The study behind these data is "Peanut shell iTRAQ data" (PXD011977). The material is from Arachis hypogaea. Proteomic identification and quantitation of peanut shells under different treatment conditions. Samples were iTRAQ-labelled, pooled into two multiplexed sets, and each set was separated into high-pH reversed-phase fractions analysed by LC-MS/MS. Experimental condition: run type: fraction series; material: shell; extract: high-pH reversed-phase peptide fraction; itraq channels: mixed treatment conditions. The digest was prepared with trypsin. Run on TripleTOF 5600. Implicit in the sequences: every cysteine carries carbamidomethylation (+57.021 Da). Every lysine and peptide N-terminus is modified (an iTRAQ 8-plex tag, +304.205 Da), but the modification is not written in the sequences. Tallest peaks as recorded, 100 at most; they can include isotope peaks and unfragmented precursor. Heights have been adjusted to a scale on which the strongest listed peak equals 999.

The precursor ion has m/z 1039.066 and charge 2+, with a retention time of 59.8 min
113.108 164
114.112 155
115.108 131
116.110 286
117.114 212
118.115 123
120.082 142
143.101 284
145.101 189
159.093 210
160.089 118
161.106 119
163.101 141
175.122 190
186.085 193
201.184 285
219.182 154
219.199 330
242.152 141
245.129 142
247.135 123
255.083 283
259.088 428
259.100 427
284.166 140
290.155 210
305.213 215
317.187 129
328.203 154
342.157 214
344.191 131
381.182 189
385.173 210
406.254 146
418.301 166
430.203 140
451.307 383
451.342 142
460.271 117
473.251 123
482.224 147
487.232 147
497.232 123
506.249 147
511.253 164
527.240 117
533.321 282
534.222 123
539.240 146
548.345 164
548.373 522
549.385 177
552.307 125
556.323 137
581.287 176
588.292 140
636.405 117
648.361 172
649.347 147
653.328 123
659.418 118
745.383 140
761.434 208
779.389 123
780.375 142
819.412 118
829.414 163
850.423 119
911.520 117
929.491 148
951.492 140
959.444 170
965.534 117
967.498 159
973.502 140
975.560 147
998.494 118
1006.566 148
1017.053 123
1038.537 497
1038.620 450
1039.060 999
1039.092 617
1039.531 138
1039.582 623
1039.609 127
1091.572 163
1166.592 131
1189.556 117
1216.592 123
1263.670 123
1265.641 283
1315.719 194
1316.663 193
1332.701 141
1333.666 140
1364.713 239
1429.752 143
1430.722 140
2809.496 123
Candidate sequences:
1. LDDLPDELWSLTSLR (0.90)
Chemical formula: C86[13C]7H149N22[15N]O30
Residues the ladder does not order: P5-D6, L8-L14
Annotated peaks: reporter at 113.108, reporter at 114.112, reporter at 115.108, reporter at 116.110, reporter at 117.114, reporter at 118.115, immonium W at 159.093, y1 at 175.122, intact tag at 305.213, b1 at 418.301, b2 at 533.321, b3 at 648.361, b4 at 761.434, b6 at 973.502, y8 at 975.560, prec²⁺ at 1039.060, y11 at 1316.663, y12 at 1429.752